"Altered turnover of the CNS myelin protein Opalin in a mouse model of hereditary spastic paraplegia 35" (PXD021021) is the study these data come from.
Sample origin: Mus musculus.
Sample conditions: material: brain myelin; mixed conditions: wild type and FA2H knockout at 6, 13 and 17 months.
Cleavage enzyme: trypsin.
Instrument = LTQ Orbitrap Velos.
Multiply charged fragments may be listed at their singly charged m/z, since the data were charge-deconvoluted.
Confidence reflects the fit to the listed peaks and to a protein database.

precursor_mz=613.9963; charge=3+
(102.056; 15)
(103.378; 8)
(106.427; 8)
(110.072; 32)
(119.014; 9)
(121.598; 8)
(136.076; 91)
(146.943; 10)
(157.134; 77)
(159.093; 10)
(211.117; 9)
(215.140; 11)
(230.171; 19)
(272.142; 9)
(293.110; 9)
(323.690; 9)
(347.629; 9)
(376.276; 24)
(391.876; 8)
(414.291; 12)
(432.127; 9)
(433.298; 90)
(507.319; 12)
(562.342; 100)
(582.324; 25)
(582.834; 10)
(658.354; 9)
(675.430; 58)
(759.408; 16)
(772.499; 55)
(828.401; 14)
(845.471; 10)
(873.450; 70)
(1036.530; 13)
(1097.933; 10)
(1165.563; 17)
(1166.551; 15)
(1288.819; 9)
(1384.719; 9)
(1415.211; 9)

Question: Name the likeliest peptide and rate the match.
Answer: [+229.1629]-ALEESNYELEGK[+229.1629] [99%]

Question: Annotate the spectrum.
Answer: 102.056 -> E immonium, 136.076 -> Y immonium, 230.171 -> tag ion, 376.276 -> y(1), 414.291 -> b(2), 433.298 -> y(2), 562.342 -> y(3), 675.430 -> y(4), 759.408 -> b(5), 873.450 -> b(6), 1036.530 -> b(7), 1165.563 -> b(8)

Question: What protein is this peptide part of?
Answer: Keratin, type I cytoskeletal 10 (Krt10, P02535), residues 164 to 175; the same sequence is also encoded elsewhere (other genes: 1).

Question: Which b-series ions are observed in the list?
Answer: b2, b5, b6, b7 and b8.

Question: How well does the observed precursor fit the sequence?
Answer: The error is +0.2 ppm, given a calculated m/z of 613.9962.